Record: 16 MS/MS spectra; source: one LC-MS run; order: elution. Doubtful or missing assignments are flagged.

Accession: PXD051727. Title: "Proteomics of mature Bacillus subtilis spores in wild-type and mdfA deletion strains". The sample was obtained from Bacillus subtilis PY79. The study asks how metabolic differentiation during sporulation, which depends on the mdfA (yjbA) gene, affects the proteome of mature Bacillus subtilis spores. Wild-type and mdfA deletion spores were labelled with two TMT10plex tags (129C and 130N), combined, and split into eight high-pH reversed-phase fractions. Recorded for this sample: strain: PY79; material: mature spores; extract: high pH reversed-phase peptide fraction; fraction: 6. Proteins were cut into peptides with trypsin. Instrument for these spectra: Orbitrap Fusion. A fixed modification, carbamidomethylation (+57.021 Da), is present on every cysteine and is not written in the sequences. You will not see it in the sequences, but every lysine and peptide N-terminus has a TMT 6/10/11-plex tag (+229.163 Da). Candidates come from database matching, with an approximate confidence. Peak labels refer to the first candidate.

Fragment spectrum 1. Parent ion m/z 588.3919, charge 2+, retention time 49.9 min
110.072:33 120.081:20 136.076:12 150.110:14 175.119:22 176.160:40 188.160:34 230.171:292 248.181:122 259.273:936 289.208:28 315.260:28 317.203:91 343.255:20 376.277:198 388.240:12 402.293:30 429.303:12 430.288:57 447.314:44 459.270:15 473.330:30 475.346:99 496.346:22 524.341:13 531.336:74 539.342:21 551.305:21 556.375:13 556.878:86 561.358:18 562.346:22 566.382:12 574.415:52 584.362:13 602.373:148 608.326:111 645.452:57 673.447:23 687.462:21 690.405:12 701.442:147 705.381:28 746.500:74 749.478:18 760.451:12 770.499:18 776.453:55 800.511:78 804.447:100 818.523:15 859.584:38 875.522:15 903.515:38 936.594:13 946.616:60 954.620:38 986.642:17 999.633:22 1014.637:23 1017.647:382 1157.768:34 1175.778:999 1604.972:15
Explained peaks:
y1+: 376.277
y2+: 475.346
y3+: 574.415
y4+: 645.452
y5+: 746.500
y6+: 859.584
b1+: 317.203
b2+: 430.288
b3+: 531.336
b4+: 602.373
b5+: 701.442
b6+: 800.511
b4-H2O+: 584.362
a1+: 289.208
a2+: 402.293
a5+: 673.447
prec+: 1175.778
tag ion: 230.171
Assignment: SLTAVVK (0.99)
Modified residues: only the fixed ones; Elemental formula: C48[13C]8H100N10[15N]2O14; Matched intensity: 48%; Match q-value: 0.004; Protein: Enoyl-[acyl-carrier-protein] reductase [NADH] FabI (fabI, P54616); Observed mass: 1174.769 Da; Cleavage: one end was not made by the enzyme

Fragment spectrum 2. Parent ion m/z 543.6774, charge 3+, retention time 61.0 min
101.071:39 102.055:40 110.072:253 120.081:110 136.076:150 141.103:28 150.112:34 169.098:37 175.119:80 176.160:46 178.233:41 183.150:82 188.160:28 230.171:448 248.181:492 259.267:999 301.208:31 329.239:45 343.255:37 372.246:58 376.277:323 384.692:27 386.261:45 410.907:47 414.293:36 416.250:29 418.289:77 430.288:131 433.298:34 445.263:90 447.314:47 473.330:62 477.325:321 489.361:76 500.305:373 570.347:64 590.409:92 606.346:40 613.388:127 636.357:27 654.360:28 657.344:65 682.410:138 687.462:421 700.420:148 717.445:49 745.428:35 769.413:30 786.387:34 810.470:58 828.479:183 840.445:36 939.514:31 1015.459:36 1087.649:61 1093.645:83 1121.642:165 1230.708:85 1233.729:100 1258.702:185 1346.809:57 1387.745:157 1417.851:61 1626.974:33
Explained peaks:
y1+: 376.277
y2+: 477.325
y3+: 590.409
y4+: 687.462
b1+: 301.208
b2+: 372.246
b3+: 500.305
b4+: 613.388
b5+: 700.420
b6+: 828.479
b5-H2O+: 682.410
b6-H2O+: 810.470
Imm-Q: 101.071
tag ion: 230.171
Assignment: AAQISQLPITK via the M+1 peak (0.99)
Modified residues: only the fixed ones; Elemental formula: C68[13C]8H132N16[15N]2O20; Matched intensity: 37%; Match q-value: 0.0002; Protein: Uncharacterized zinc-type alcohol dehydrogenase-like protein YjmD (yjmD, O35045); Observed mass: 1628.010 Da (M+1 peak)

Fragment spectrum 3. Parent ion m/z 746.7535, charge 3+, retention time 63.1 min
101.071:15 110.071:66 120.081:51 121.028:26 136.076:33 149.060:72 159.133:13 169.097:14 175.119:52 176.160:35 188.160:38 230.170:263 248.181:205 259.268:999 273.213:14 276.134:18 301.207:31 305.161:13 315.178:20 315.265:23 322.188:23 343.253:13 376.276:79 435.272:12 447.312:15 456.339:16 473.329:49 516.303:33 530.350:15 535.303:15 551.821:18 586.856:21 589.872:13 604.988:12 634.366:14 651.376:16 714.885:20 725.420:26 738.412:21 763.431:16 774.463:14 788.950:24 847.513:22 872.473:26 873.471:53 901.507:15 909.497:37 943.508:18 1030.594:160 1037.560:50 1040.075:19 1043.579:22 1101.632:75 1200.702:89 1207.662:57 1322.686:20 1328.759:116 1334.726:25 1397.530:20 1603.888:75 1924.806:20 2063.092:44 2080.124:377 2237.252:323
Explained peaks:
y1+: 175.119
y2+: 322.188
y4+: 535.303
y5+: 634.366
y7+: 909.497
y8+: 1037.560
y10+: 1207.662
y11+: 1322.686
b1+: 301.207
b5+: 1030.594
b6+: 1101.632
b7+: 1200.702
b8+: 1328.759
b9++: 738.412
b10+: 1603.888
b12++: 901.507
y2-NH3+: 305.161
a1+: 273.213
prec+: 2237.252
Imm-Q: 101.071
Imm-F: 120.081
tag ion: 230.170
Assignment: AQEKDAVQFQVVNFR via the M+1 peak (0.99)
Modified residues: only the fixed ones; Elemental formula: C95[13C]8H163N25[15N]2O28; Matched intensity: 37%; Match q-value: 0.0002; Protein: tRNA (guanine-N(1)-)-methyltransferase (trmD, O31741); Observed mass: 2237.239 Da (M+1 peak)

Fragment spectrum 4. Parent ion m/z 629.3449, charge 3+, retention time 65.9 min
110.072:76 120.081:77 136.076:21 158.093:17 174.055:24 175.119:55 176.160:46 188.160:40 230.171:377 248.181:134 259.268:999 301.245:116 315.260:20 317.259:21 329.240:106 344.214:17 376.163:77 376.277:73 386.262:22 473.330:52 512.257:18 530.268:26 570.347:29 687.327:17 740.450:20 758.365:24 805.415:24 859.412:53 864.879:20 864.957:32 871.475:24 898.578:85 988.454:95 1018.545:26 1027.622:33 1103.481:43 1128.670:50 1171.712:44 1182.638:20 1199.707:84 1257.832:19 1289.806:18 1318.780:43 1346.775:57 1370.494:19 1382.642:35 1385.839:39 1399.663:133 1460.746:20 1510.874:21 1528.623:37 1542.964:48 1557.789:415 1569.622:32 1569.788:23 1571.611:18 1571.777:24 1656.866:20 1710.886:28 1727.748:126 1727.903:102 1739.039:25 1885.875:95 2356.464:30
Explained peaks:
y1+: 175.119
y4+: 687.327
y5+: 758.365
y6+: 859.412
y7+: 988.454
y8+: 1103.481
y9+: 1460.746
y10+: 1557.789
b1+: 329.240
b4+: 898.578
b5+: 1027.622
b6+: 1128.670
b7+: 1199.707
b8+: 1346.775
y1-NH3+: 158.093
y2-NH3+: 376.163
a1+: 301.245
a7+: 1171.712
a8+: 1318.780
internal-PKD: 570.347
internal-PKDETA: 871.475
Imm-F: 120.081
tag ion: 230.171
Assignment: VPKDETAFFW[Dioxidation]R (0.90)
Modified residues: dioxidation on W10; Elemental formula: C83[13C]8H134N18[15N]2O23; Matched intensity: 43%; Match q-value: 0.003; Protein: Uncharacterized FAD-linked oxidoreductase YvdP (yvdP, O06997); Observed mass: 1885.013 Da

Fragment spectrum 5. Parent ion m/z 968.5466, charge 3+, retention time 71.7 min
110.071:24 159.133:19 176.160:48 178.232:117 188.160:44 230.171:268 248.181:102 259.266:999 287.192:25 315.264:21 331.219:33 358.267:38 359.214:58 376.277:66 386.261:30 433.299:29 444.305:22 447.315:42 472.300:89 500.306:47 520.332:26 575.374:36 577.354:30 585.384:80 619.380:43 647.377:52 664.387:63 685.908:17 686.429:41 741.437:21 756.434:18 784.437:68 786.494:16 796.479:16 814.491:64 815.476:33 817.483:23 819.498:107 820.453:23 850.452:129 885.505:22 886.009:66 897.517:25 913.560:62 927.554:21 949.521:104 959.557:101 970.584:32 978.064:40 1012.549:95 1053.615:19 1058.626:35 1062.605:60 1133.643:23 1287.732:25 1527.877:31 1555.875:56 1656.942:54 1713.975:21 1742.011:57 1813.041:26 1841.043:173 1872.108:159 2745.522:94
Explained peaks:
y1+: 376.277
y2+: 433.299
y3+: 520.332
y4+: 577.354
y5+: 664.387
y7+: 850.452
y8+: 949.521
y9+: 1062.605
y10+: 1133.643
b1+: 287.192
b2+: 386.261
b3+: 500.306
b4+: 647.377
b5+: 784.437
b6+: 897.517
b7+: 1012.549
b10+: 1555.875
b12++: 885.505
b13+: 1841.043
b11-NH3++: 820.453
a2+: 358.267
a4+: 619.380
a10+: 1527.877
a13+: 1813.041
Imm-H: 110.071
tag ion: 230.171
b12++ isotope: 886.009
Assignment: GVNFHLDKGETLAIVGESGSGK via the M+1 peak (0.99)
Modified residues: only the fixed ones; Elemental formula: C120[13C]12H215N30[15N]3O39; Matched intensity: 37%; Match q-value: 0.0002; Protein: Oligopeptide transport ATP-binding protein OppD (oppD, P24136); Observed mass: 2902.618 Da (M+1 peak)

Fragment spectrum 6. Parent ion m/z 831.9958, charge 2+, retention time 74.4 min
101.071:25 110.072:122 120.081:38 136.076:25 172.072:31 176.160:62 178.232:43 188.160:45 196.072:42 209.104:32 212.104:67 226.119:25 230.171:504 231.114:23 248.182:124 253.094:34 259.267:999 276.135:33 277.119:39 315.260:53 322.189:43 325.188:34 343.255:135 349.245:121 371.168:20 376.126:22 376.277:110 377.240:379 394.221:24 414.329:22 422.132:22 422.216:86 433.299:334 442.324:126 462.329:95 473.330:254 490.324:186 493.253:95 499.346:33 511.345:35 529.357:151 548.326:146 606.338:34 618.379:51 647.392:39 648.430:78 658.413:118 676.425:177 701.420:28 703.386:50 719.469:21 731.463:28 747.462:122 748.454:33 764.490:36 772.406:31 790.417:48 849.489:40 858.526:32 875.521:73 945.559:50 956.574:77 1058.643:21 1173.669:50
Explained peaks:
y1+: 376.277
y2+: 433.299
y3+: 548.326
y4+: 647.392
y6+: 849.489
y9+: 1173.669
b1+: 377.240
b2+: 490.324
b4+: 701.420
a1+: 349.245
a2+: 462.329
internal-IPN: 325.188
Imm-F: 120.081
tag ion: 230.171
Assignment: FIPNITTVN[Deamidated]GK (0.99)
Modified residues: deamidation on N9; Elemental formula: C71[13C]8H129N15[15N]2O21; Matched intensity: 35%; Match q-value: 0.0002; Protein: Rqc2 homolog RqcH (rqcH, O34693); Observed mass: 1661.977 Da

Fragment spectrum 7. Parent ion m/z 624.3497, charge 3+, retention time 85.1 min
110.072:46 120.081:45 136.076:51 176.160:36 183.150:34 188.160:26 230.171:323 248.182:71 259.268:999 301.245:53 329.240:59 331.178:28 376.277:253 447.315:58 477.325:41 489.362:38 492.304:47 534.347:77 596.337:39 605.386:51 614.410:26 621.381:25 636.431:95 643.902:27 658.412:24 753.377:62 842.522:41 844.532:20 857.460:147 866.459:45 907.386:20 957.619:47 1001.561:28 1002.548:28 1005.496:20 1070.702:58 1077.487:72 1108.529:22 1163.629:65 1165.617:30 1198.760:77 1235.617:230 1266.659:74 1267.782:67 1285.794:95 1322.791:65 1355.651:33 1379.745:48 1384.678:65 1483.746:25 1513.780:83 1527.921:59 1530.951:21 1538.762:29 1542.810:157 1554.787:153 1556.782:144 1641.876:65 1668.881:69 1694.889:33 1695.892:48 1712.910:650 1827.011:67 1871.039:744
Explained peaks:
y1+: 376.277
y2+: 489.362
y3+: 636.431
y7+: 1002.548
y8+: 1165.617
y9+: 1266.659
y10+: 1379.745
y11+: 1542.810
b1+: 329.240
b2+: 492.304
b3+: 605.386
b9+: 1235.617
a1+: 301.245
prec+: 1871.039
Imm-F: 120.081
Imm-Y: 136.076
tag ion: 230.171
Assignment: VYITYGTADFLK with a sodium ion in place of a proton (+21.982 Da); the site is not settled (0.90)
Protein: Heme-degrading monooxygenase HmoB (hmoB, P38049); Observed mass: 1870.027 Da

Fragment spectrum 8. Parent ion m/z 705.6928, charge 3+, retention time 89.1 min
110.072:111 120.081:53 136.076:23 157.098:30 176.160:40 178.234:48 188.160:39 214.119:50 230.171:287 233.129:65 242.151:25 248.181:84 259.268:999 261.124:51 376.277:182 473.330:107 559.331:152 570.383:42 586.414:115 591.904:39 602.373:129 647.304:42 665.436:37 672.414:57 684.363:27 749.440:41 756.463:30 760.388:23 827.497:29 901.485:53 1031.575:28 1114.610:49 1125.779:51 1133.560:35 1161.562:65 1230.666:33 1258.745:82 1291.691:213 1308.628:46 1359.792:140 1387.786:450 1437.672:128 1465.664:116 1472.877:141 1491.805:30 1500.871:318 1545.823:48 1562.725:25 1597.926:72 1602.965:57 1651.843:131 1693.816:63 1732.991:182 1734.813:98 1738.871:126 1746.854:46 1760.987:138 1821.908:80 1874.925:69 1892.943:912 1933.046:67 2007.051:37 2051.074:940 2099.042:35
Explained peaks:
y1+: 376.277
y3+: 586.414
y6+: 1031.575
y8+: 1291.691
y10+: 1491.805
y11+: 1651.843
y12+: 1738.871
b4-CH4SO+: 647.304
b5-CH4SO+: 760.388
b10-CH4SO+: 1465.664
b11-CH4SO+: 1562.725
prec-CH4SO+++: 684.363
Imm-F: 120.081
Imm-Y: 136.076
tag ion: 230.171
Assignment: M[Oxidation]SCSIPYFFEPIK, carrying a sodium ion in place of a proton (+21.982 Da) at an undetermined site (0.30)
Observed mass: 2114.057 Da

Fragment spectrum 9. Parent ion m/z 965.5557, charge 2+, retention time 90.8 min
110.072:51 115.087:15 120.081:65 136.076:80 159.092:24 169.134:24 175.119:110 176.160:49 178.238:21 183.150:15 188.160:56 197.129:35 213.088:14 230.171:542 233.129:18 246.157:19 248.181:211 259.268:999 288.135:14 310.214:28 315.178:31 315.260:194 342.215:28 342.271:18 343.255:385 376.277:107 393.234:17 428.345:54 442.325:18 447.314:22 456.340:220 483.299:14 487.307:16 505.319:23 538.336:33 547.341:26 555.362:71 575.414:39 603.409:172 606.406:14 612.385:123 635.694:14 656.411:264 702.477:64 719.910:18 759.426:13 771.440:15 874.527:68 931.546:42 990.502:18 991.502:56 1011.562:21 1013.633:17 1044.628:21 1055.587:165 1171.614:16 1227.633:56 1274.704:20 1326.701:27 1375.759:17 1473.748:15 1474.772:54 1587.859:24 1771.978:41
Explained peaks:
y1+: 175.119
y2+: 246.157
y5+: 555.362
y6+: 656.411
y7+: 771.440
y10+: 1055.587
y12+: 1227.633
y13+: 1326.701
b1+: 343.255
b2+: 456.340
b3+: 603.409
b4+: 702.477
b6+: 874.527
b7+: 931.546
b8+: 1044.628
y3-NH3+: 342.215
y5-NH3+: 538.336
a1+: 315.260
a2+: 428.345
a3+: 575.414
internal-PV-CO: 169.134
internal-PV: 197.129
internal-PVL: 310.214
Imm-F: 120.081
tag ion: 230.171
Assignment: LIFVGDGINDTPVLAR via the M+1 peak (0.99)
Modified residues: only the fixed ones; Elemental formula: C85[13C]4H146N21[15N]O25; Matched intensity: 54%; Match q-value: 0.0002; Protein: Cadmium, zinc and cobalt-transporting ATPase (cadA, O32219); Observed mass: 1929.097 Da (M+1 peak)

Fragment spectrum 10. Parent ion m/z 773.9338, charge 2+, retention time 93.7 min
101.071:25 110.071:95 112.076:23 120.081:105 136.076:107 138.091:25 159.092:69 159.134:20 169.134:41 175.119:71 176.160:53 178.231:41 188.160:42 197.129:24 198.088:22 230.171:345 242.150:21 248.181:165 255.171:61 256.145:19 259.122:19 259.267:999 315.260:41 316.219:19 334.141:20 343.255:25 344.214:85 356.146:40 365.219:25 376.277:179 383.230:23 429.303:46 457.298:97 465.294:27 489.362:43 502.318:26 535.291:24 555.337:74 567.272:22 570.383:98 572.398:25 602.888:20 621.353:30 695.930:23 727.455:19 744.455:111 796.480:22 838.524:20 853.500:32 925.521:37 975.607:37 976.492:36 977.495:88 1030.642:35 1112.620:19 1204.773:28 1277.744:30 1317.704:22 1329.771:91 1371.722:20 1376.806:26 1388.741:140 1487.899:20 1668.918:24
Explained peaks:
y1+: 175.119
y4+: 621.353
y7+: 976.492
b1+: 344.214
b2+: 457.298
b3+: 570.383
b5+: 796.480
b6+: 925.521
a1+: 316.219
a2+: 429.303
Imm-F: 120.081
Imm-W: 159.092
tag ion: 230.171
y7+ isotope: 977.495
Assignment: NLIPEEWFIR via the M+1 peak (0.70)
Observed mass: 1545.853 Da (M+1 peak)

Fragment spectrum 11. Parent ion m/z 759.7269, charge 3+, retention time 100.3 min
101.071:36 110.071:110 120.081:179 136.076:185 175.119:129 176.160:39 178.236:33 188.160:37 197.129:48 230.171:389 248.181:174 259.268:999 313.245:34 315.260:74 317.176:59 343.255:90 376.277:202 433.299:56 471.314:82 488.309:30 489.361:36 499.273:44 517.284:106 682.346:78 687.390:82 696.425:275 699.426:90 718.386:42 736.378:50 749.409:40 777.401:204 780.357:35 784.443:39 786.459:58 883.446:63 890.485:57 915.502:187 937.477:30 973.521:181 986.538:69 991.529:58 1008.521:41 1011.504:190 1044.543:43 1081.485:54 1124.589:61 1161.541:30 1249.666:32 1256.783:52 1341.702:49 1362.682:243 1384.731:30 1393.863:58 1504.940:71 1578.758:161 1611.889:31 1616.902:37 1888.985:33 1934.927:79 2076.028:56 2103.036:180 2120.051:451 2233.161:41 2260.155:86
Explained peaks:
y1+: 175.119
y7+: 718.386
y14+: 1578.758
y17+: 1934.927
b1+: 343.255
b2+: 471.314
b4+: 699.426
b6+: 937.477
b7+: 1008.521
b9+: 1249.666
a1+: 315.260
Imm-Q: 101.071
Imm-F: 120.081
Imm-Y: 136.076
tag ion: 230.171
Assignment: LQIDTDAIQYFGSLATNR with a sodium ion in place of a proton (+21.982 Da) (unlocalised) (0.40)
Observed mass: 2276.159 Da

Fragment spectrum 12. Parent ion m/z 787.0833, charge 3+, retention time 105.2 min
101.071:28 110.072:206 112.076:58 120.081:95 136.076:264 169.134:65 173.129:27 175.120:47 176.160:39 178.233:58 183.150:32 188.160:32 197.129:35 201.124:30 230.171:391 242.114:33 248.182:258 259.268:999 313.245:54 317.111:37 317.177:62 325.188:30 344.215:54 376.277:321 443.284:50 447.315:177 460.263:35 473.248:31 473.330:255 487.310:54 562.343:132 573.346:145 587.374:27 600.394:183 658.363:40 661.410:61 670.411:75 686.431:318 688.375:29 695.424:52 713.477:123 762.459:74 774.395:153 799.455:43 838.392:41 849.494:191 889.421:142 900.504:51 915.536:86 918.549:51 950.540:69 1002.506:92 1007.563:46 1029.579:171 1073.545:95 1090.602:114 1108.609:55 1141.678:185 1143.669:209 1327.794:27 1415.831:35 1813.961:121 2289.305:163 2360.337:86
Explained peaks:
y1+: 175.120
y8+: 838.392
b2+: 460.263
b3+: 573.346
b4+: 686.431
b5+: 849.494
b6+: 950.540
b7+: 1007.563
b8+: 1108.609
y5-CH4SO+: 473.248
y8-CH4SO+: 774.395
y9-CH4SO+: 889.421
y10-CH4SO+: 1002.506
y11-CH4SO+: 1073.545
b8-H2O+: 1090.602
Imm-Y: 136.076
tag ion: 230.171
Assignment: ETILYTGTIALN[Deamidated]GMLSM[Oxidation]GAR via the M+1 peak (0.65); alternatively ETILYTGTIALNGMLSM[Oxidation]GAR via the M+2 peak (0.10); alternatively ETILYTGTIALNGM[Oxidation]LSMGAR via the M+2 peak (0.10)
Protein: Probable NADH-dependent butanol dehydrogenase 1 (yugJ, O05239); Observed mass: 2358.228 Da (M+1 peak)

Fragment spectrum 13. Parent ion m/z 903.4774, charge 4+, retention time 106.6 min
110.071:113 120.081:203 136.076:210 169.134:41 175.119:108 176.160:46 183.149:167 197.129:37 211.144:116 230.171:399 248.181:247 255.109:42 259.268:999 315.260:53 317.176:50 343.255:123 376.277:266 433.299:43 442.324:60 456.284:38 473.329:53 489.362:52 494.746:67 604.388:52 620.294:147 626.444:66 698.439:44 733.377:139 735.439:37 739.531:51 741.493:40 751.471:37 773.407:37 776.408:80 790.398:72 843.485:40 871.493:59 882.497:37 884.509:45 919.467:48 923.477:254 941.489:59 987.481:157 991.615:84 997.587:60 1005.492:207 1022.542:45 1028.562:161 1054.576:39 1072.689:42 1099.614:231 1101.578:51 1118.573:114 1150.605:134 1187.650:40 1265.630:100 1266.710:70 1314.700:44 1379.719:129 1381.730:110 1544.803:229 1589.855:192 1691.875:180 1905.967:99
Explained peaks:
y1+: 175.119
y10+: 1099.614
y13+: 1314.700
b4+: 626.444
b5+: 739.531
b7+: 991.615
b9+: 1266.710
b10+: 1381.730
b11+: 1544.803
b12+: 1691.875
b14+: 1905.967
Imm-H: 110.071
Imm-F: 120.081
Imm-Y: 136.076
tag ion: 230.171
Assignment: AVLLIHDM[Oxidation]QN[Deamidated]YFVDAFTAGASPVTELSANIR via the M+1 peak (0.80)
Observed mass: 3609.880 Da (M+1 peak)

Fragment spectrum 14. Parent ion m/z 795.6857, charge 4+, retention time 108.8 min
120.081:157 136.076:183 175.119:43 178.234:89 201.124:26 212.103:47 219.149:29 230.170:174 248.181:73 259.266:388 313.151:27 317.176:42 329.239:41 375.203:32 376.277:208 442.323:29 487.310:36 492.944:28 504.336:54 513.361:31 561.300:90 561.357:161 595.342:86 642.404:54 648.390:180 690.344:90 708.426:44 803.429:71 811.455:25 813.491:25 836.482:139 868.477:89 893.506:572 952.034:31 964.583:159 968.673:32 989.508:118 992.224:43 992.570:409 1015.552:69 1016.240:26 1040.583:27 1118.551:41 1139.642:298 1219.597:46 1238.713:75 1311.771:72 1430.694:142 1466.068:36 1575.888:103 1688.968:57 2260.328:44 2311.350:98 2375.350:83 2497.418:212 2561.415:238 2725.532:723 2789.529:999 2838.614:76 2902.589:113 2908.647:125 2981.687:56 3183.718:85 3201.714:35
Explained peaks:
y1+: 175.119
y5+: 561.300
y6+: 690.344
y7+: 803.429
y8+: 989.508
y9+: 1118.551
y10+: 1219.597
y12+: 1430.694
b3+: 595.342
b4+: 708.426
b5+: 836.482
b6+: 893.506
b7+: 992.570
b8+: 1139.642
b9+: 1238.713
a7+: 964.583
internal-PNT: 313.151
internal-FVQ: 375.203
Imm-F: 120.081
tag ion: 230.170
Assignment: HVELQGVFVQIGLVPNTEWLEGTVER via the M+1 peak (0.98)
Modified residues: only the fixed ones; Elemental formula: C142[13C]4H229N36[15N]O42; Matched intensity: 35%; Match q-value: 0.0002; Protein: NADH dehydrogenase (ahpF, P42974); Observed mass: 3178.714 Da (M+1 peak)

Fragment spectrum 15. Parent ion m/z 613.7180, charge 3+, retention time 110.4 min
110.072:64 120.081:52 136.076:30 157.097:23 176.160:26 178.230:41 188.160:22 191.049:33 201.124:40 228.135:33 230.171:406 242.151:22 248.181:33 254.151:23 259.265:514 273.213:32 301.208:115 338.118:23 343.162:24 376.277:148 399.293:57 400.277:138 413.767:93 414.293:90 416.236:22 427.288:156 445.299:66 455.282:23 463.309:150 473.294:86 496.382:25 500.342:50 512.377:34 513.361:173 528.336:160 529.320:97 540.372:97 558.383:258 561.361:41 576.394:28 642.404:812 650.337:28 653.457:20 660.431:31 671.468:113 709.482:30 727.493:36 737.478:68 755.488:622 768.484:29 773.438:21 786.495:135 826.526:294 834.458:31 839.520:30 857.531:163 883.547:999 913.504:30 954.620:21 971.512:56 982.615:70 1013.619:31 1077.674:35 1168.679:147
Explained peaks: no assignments
Assignment: unidentified
Observed mass: 1838.132 Da

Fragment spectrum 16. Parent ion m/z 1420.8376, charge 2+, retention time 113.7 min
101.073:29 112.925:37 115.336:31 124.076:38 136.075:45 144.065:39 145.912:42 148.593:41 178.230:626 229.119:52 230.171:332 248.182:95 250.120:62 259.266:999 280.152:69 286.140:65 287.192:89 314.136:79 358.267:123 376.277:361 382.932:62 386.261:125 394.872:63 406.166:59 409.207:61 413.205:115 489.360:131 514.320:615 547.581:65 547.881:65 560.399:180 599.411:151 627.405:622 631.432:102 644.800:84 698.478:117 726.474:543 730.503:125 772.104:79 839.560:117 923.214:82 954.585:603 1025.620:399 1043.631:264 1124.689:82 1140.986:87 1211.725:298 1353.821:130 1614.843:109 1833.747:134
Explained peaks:
y1+: 376.277
y2+: 489.360
y3+: 560.399
y4+: 631.432
y5+: 730.503
y8+: 1043.631
y10+: 1211.725
b1+: 287.192
b2+: 386.261
b3+: 514.320
b4+: 627.405
b5+: 726.474
b6+: 839.560
b7+: 954.585
b8+: 1025.620
b9+: 1124.689
a2+: 358.267
a4+: 599.411
a5+: 698.478
internal-LD: 229.119
internal-DAV: 286.140
internal-PTD: 314.136
internal-PTDV: 413.205
Imm-Y: 136.075
tag ion: 230.171
Assignment: GVQLVLDAVLDYLPAPTDVAAIK via the M+1 peak (0.99)
Modified residues: only the fixed ones; Elemental formula: C126[13C]8H221N27[15N]2O37; Matched intensity: 64%; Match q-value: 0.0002; Protein: Elongation factor G (fusA, P80868); Observed mass: 2839.661 Da (M+1 peak)